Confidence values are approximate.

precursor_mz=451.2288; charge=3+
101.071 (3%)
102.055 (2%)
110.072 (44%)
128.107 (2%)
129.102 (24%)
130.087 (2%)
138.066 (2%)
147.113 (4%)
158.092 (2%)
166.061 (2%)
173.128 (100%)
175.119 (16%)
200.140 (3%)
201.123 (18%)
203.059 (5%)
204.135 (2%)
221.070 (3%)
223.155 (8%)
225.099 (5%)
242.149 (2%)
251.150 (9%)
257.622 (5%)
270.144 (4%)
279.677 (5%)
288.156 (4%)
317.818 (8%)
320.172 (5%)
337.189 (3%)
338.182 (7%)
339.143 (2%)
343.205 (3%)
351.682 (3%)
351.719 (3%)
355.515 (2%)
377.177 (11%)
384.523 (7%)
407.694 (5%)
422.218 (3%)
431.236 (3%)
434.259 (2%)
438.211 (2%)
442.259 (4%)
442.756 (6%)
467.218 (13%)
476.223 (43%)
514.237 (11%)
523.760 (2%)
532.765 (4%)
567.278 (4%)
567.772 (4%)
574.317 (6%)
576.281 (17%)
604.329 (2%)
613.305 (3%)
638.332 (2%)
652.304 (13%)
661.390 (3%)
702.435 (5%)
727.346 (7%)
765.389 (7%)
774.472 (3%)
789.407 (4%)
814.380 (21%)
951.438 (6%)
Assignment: SLSIHSNVHSDR (firm)
Molecular formula: C55H90N20O20 | Precursor mass error: +0.4 ppm | Bonds covered: 10 of 11 | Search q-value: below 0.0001 | Taxon: Homo sapiens | Measured neutral mass: 1350.665 Da
Labelled peaks:
101.071 (3%) [?]
102.055 (2%) [?]
110.072 (44%) [Imm-H]
128.107 (2%) [?]
129.102 (24%) [?]
130.087 (2%) [?]
138.066 (2%) [?]
147.113 (4%) [?]
158.092 (2%) [y1-17]
166.061 (2%) [?]
173.128 (100%) [a2]
175.119 (16%) [y1]
200.140 (3%) [?]
201.123 (18%) [b2]
203.059 (5%) [?]
204.135 (2%) [?]
221.070 (3%) [?]
223.155 (8%) [IH-28 internal]
225.099 (5%) [HS internal]
242.149 (2%) [?]
251.150 (9%) [IH internal]
257.622 (5%) [y4(2+)]
270.144 (4%) [b3-18]
279.677 (5%) [?]
288.156 (4%) [b3]
317.818 (8%) [?]
320.172 (5%) [SIH-18 internal]
337.189 (3%) [?]
338.182 (7%) [SIH internal]
339.143 (2%) [HSN internal]
343.205 (3%) [?]
351.682 (3%) [?]
351.719 (3%) [?]
355.515 (2%) [y9(3+)]
377.177 (11%) [y3]
384.523 (7%) [y10(3+)]
407.694 (5%) [y7(2+)]
422.218 (3%) [y11(3+)]
431.236 (3%) [?]
434.259 (2%) [?]
438.211 (2%) [HSNV internal]
442.259 (4%) [?]
442.756 (6%) [?]
467.218 (13%) [y8-18(2+)]
476.223 (43%) [y8(2+)]
514.237 (11%) [y4]
523.760 (2%) [y9-18(2+)]
532.765 (4%) [y9(2+)]
567.278 (4%) [y10-18(2+)]
567.772 (4%) [y10-17(2+)]
574.317 (6%) [?]
576.281 (17%) [y10(2+)]
604.329 (2%) [?]
613.305 (3%) [y5]
638.332 (2%) [?]
652.304 (13%) [?]
661.390 (3%) [?]
702.435 (5%) [?]
727.346 (7%) [y6]
765.389 (7%) [?]
774.472 (3%) [?]
789.407 (4%) [?]
814.380 (21%) [y7]
951.438 (6%) [y8]

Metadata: Species listed for the study: Homo sapiens and Mus musculus. Digestion enzyme: trypsin. Analysis was carried out on Q Exactive.